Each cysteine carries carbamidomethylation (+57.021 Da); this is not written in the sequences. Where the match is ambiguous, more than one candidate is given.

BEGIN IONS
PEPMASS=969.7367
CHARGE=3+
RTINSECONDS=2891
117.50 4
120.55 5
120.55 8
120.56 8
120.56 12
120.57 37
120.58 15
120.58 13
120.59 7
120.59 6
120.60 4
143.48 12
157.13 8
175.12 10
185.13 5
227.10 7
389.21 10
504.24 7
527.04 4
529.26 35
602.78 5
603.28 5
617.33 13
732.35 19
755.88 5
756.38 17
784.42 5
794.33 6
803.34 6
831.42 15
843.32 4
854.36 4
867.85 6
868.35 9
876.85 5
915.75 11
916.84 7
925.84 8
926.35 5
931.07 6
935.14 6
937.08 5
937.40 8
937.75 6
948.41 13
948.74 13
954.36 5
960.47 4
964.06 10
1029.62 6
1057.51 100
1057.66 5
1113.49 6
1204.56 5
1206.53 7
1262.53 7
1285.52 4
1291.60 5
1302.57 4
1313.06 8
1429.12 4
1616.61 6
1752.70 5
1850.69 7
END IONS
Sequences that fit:
* ALTS[Phospho]DDDRPYADTDSM[Oxidation]PEVDLDVDR | 85%
* ALT[Phospho]SDDDRPYADTDSM[Oxidation]PEVDLDVDR | 10%
The peaks do not settle the modification site.
Theoretical neutral mass: 2906.1801 Da
Mass error: +2.8 ppm
Share of listed intensity explained: 55%
Protein match: Chromosome condensation protein dpy-27 (dpy-27, P48996)
Residues: 8-32
Fragment matches, taking the likeliest candidate:
175.12	y1
389.21	y3
504.24	y4
617.33	y5
732.35	y6
831.42	y7
960.47	y8
1057.51	y9
529.26	y9^2
1204.56	y10
602.78	y10^2
1291.60	y11
185.13	b2
954.36	b8
1285.52	b11
1616.61	b14
1850.69	b16
925.84	b16^2
1262.53	y22-98^2
1313.06	y23-98^2
1302.57	b12-98
803.34	b15-98^2
843.32	b15-18^2
1752.70	b16-98
876.85	b16-98^2
916.84	b16-18^2
157.13	a2
937.08	prec-98^3
964.06	prec-17^3
227.10	internal PE
603.28	y10^2 M+1

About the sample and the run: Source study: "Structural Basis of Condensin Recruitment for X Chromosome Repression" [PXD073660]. Sample origin: Caenorhabditis elegans. Recorded for this sample: treatment: BS3 cross-linking; dose: 0.5 mM BS3; extract: in-gel trypsin digest of cross-linked bands. Proteolysis was carried out with trypsin. Acquired on Orbitrap Ascend.